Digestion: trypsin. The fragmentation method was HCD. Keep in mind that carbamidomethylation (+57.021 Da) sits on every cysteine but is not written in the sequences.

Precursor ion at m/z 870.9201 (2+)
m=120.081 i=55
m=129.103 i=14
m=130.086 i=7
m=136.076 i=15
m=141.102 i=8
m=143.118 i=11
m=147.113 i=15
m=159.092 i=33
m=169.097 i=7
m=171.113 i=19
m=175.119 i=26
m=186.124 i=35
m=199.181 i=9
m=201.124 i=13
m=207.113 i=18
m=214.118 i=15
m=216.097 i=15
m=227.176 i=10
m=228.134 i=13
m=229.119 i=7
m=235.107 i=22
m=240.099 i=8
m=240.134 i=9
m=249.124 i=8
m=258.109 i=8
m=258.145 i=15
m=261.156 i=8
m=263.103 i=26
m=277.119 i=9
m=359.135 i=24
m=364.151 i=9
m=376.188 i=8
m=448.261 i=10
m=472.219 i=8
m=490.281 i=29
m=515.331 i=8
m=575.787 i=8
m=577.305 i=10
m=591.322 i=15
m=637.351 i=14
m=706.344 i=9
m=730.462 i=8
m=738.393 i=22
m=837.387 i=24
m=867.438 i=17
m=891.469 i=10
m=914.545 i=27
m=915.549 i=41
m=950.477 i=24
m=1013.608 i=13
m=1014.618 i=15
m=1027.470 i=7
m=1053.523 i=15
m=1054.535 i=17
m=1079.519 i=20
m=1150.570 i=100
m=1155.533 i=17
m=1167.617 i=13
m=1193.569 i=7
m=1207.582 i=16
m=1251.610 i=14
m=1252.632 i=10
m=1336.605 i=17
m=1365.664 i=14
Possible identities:
#1 VASFEQEIMEEMGIK (0.90)
Mods: none; Measured neutral mass: 1739.826 Da; Order taken from the database: V1-A2, M12-I14
Peak assignments:
* 147.113 = y1
* 448.261 = y4
* 577.305 = y5
* 706.344 = y6
* 837.387 = y7
* 950.477 = y8
* 1079.519 = y9
* 1207.582 = y10
* 1336.605 = y11
* 171.113 = b2
* 258.145 = b3
* 129.103 = y1-H2O
* 130.086 = y1-NH3
* 240.134 = b3-H2O
* 143.118 = a2
* 364.151 = int SFE
* 120.081 = Imm-F
Apparently also in the isolation window: FDLNTPWETFPAFR, charge 2, m/z 870.92; its peaks: y1 175.119, b2 263.103, b3 376.188, y4 490.281, y5 637.351, y6 738.393, y7 867.438, y8 1053.523, y9 1150.570, y11 1365.664